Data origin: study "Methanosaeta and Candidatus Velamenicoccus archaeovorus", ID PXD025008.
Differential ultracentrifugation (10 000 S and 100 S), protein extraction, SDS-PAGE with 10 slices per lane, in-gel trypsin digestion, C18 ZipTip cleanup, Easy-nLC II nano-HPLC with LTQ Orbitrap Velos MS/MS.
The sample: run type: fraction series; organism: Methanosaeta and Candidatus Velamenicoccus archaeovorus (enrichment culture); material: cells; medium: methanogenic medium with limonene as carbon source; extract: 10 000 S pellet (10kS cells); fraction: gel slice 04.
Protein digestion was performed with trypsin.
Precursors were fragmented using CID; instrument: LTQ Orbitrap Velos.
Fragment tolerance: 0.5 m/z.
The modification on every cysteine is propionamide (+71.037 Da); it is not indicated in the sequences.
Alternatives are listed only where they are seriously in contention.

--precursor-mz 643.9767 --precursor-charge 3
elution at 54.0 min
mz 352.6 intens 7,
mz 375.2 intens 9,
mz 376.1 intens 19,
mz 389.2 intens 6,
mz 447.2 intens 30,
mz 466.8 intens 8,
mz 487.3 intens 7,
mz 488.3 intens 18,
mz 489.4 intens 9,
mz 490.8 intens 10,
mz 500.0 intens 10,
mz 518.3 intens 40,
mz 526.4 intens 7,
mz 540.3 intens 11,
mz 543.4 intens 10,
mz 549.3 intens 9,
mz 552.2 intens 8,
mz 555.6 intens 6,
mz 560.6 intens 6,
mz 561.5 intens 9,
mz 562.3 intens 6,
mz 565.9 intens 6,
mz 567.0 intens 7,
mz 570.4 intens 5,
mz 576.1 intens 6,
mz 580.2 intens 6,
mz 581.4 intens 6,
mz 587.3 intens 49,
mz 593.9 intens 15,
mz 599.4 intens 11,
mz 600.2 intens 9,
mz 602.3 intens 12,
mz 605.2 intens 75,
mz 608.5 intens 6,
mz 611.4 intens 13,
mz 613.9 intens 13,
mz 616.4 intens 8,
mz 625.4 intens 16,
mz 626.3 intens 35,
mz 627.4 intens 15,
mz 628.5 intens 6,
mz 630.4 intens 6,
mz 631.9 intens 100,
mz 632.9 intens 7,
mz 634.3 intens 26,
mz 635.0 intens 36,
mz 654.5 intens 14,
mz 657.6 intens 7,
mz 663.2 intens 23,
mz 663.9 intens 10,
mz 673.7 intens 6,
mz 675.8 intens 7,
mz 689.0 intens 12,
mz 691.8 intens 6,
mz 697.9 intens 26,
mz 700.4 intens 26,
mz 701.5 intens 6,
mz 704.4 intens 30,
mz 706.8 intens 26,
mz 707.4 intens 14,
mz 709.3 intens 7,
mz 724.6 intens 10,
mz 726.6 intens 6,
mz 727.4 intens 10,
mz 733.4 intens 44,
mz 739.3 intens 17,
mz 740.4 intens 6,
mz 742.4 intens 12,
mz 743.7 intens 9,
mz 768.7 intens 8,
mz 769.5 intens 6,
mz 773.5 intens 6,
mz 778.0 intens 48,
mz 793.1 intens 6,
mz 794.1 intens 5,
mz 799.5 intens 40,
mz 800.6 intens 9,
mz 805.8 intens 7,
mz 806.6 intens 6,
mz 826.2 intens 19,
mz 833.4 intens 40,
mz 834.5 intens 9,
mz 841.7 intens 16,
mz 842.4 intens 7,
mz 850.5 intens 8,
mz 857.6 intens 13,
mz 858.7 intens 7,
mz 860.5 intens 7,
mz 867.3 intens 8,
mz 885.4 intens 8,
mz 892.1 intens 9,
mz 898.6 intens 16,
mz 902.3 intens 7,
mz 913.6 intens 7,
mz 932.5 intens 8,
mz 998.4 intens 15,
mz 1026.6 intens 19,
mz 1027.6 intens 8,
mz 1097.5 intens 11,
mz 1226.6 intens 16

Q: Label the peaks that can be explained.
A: y3 +NDK (376.1), y4 +A (447.2), y5 +A (518.3), y6 +S (605.2), y7 +V (704.4), y7(2+) (352.6), y8 +E (833.4), y9 +V (932.5), y9(2+) (466.8), y12(2+) +GTL (602.3), y13(2+) +F (675.8), y14(2+) +T (726.6), b6 (580.2), b7 +F (727.4), b9 +GT (885.4), b10 +L (998.4), b10(2+) (500.0), b11 +V (1097.5), b11(2+) (549.3), b12 +E (1226.6), b12(2+) (613.9), b13(2+) +V (663.2), b14(2+) +S (706.8), b15(2+) +A (742.4), b16(2+) +A (778.0), y6-H2O (587.3), b7-H2O (709.3), b9-H2O (867.3), b10-H2O(2+) (490.8), b11-H2O(2+) (540.3), b14-H2O(2+) (697.9), b15-H2O(2+) (733.4), a6 (552.2), y8 iso1 (834.5)

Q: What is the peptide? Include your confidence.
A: GGSYNTFGTLVEVSAANDK (confidence 99%)

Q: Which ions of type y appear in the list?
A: y3, y4, y5, y6, y7, y8, y9, y12, y13 and y14.

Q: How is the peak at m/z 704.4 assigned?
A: m/z 704.4 is due to y7, that is, the last 7 residues (VSAANDK), charge 1+.